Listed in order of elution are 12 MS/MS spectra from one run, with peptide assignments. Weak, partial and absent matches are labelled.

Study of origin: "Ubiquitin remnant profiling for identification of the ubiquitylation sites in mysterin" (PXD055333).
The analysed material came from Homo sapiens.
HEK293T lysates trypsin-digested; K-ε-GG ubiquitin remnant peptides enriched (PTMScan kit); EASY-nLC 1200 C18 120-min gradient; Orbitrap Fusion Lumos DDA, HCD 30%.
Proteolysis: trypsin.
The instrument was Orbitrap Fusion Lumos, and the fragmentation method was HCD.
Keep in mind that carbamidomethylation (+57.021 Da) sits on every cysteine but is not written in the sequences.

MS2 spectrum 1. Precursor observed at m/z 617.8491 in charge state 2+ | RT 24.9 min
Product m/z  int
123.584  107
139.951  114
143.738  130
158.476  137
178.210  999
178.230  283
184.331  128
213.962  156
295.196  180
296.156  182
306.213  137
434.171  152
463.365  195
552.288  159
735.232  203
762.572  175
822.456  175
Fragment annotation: 822.456 is y7
Peptide: GLK[GG]APEQHLK (0.55)
Neutral mass: 1233.684 Da

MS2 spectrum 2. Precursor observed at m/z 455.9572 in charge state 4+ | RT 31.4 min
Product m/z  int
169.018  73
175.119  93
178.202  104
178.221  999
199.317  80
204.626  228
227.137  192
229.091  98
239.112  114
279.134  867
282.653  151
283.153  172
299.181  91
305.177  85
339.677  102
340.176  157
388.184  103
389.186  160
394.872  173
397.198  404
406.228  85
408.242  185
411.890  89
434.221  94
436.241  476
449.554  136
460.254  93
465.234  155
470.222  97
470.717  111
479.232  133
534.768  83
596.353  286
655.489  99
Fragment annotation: no ion series assigned
Peptide: no confident match
Neutral mass: 1819.800 Da

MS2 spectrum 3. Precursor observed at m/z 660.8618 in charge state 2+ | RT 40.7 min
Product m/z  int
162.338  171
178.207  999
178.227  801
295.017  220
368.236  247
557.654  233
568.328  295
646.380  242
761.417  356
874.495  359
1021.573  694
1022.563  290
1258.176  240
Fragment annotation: 646.380 is y4 | 761.417 is y5 | 874.495 is y6 | 1021.573 is y7
Peptide: GEIFLDEK[GG]KK (0.45); or GEIFLDEKK[GG]K (0.40)
These differ only in where the modification sits.
Protein match: Peroxiredoxin-like 2A (PRXL2A, Q9BRX8); Protein's organism: Homo sapiens; Neutral mass: 1319.709 Da

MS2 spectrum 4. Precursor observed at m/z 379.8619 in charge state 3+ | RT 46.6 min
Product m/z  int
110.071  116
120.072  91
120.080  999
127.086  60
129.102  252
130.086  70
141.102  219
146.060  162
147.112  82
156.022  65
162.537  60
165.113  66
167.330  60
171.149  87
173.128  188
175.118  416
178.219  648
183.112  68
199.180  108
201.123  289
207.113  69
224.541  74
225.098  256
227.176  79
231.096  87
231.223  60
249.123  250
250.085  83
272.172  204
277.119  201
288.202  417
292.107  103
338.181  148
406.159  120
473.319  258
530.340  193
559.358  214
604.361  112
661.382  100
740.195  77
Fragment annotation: 175.118 is y1 | 288.202 is y2 | 530.340 is y3 | 661.382 is y4 | 277.119 is b2 | 406.159 is b3 | 249.123 is a2 | 120.080 is imm(F)
Peptide: FEEAMK[GG]LR (0.90)
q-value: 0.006; Protein match: Guided entry of tail-anchored proteins factor CAMLG (CAMLG, P49069); Protein's organism: Homo sapiens; Neutral mass: 1136.564 Da; Stretches of unproven order: F1-E2

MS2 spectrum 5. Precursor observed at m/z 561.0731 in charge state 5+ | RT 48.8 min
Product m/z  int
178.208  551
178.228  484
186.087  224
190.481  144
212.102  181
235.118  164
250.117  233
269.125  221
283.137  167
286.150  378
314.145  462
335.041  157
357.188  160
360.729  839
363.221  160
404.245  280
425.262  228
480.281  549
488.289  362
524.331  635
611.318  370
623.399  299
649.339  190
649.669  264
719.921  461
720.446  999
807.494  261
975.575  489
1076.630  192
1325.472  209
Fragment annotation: no ion series assigned
Peptide: unassigned
Neutral mass: 2800.329 Da

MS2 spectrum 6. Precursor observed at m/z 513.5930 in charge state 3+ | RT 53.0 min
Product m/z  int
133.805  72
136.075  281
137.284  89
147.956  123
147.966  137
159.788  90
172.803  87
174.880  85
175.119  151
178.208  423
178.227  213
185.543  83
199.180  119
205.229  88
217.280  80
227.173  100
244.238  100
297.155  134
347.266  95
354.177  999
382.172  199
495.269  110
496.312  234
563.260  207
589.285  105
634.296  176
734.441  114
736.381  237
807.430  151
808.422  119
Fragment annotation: no ion series assigned
Peptide: no reliable match
Neutral mass: 1537.757 Da

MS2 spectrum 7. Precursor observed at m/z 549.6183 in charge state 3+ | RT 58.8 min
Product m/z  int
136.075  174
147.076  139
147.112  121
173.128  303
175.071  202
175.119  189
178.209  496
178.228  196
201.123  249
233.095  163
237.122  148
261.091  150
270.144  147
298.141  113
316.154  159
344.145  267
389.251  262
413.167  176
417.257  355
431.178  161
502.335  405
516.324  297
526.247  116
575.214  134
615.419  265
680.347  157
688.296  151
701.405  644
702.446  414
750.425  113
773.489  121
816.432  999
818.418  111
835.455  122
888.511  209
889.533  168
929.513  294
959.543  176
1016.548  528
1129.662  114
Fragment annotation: 147.112 is y1 | 389.251 is y2 | 502.335 is y3 | 615.419 is y4 | 702.446 is y5 | 773.489 is y6 | 888.511 is y7 | 959.543 is y8 | 1129.662 is y10 | 261.091 is b2 | 575.214 is b5 | 688.296 is b6 | 233.095 is a2
Peptide: MEEQGLADASLLK[GG]K (0.98)
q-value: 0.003; Protein match: Ataxin-10 (ATXN10, Q9UBB4); Protein's organism: Homo sapiens; Neutral mass: 1645.833 Da; Stretches of unproven order: M1-E2, E3-Q4

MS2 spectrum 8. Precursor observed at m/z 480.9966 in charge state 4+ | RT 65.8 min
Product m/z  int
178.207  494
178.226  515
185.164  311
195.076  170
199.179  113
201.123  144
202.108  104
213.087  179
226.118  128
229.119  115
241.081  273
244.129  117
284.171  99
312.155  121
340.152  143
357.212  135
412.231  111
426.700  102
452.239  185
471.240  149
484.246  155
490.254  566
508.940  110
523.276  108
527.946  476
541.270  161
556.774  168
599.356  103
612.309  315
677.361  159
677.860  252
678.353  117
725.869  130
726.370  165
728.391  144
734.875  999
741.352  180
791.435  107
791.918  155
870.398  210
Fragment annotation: 284.171 is y2 | 412.231 is y3 | 541.270 is y4 | 612.309 is y5 | 741.352 is y6 | 870.398 is y7 | 556.774 is y8(2+) | 677.361 is y10(2+) | 734.875 is y11(2+) | 490.254 is y11(3+) | 527.946 is y12(3+) | 241.081 is b2 | 340.152 is b3 | 426.700 is y7-H2O(2+) | 725.869 is y11-H2O(2+) | 726.370 is y11-NH3(2+) | 678.353 is b6-H2O | 791.435 is b7-H2O | 213.087 is a2 | 312.155 is a3 | 201.123 is int. EV-CO | 229.119 is int. EV | 244.129 is int. DK | 357.212 is int. IDK | 599.356 is int. DKLK[GG] | 677.860 is y10(2+) M+1
Peptide: [Gln->pyro-Glu]-QEVIDKLK[GG]EEAEQHK (0.90); or [Gln->pyro-Glu]-QEVIDK[GG]LKEEAEQHK (0.10)
These differ only in where the modification sits.
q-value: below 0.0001; Protein match: NF-kappa-B essential modulator (IKBKG, Q9Y6K9); Protein's organism: Homo sapiens; Neutral mass: 1919.957 Da; Stretches of unproven order: Q1-E2, K6-L7, H14-K15

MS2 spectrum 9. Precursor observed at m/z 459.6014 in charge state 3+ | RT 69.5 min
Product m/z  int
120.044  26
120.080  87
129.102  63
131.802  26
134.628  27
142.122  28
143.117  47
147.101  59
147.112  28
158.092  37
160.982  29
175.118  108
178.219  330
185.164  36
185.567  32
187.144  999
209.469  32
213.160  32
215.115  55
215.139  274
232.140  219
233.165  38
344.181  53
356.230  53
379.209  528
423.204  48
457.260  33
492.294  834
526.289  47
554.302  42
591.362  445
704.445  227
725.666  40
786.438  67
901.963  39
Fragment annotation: 175.118 is y1 | 232.140 is y2 | 379.209 is y3 | 492.294 is y4 | 591.362 is y5 | 704.445 is y6 | 215.139 is b2 | 344.181 is b3 | 786.438 is b6 | 158.092 is y1-NH3 | 215.115 is y2-NH3 | 187.144 is a2 | 185.164 is int. LV-CO | 213.160 is int. LV | 356.230 is int. K[GG]L | 120.080 is imm(F)
Peptide: TLESK[GG]LVLFGR (0.99)
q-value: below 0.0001; Protein match: Prenylated Rab acceptor protein 1 (RABAC1, Q9UI14); Protein's organism: Homo sapiens; Neutral mass: 1375.782 Da; Stretches of unproven order: T1-L2, S4-K5

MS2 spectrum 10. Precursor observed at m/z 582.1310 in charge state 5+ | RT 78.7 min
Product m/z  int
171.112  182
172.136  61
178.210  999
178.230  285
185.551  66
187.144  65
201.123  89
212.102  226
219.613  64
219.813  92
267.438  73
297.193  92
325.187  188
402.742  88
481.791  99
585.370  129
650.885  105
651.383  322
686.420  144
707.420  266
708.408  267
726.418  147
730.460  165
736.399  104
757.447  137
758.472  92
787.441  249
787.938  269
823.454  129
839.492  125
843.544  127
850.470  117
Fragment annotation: no ion series assigned
Peptide: not identified
Neutral mass: 2905.619 Da

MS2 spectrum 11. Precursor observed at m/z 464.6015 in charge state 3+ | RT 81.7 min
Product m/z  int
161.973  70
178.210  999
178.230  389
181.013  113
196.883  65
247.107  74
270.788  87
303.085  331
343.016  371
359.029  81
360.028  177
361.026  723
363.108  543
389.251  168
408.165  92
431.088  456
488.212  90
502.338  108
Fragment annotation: no ion series assigned
Peptide: no reliable match
Neutral mass: 1390.783 Da

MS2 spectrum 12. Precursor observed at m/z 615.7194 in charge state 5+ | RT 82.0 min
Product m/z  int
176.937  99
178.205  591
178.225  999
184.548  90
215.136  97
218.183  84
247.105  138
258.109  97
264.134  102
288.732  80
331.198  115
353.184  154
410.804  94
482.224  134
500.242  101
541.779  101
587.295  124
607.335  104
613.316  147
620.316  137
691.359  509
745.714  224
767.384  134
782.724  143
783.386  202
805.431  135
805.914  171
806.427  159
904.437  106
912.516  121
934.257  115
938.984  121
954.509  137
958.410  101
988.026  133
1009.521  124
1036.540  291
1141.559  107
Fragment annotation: 331.198 is y3 | 620.316 is y6 | 767.384 is y7 | 1009.521 is y8 | 805.431 is y13(2+) | 988.026 is y16(2+) | 1036.540 is y17(2+) | 691.359 is y17(3+) | 745.714 is y18(3+) | 500.242 is b4 | 613.316 is b5 | 353.184 is b3-H2O | 482.224 is b4-H2O | 215.136 is a2
Peptide: ELQELVQYPVEHPDKFLK[GG]FGMTPSK (0.85)
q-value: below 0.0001; Protein match: Transitional endoplasmic reticulum ATPase (VCP, P55072); Protein's organism: Homo sapiens; Neutral mass: 3073.561 Da; Stretches of unproven order: E1-E4, V6-Q7, V10-H12, P13-L17, G20-T22, P23-K25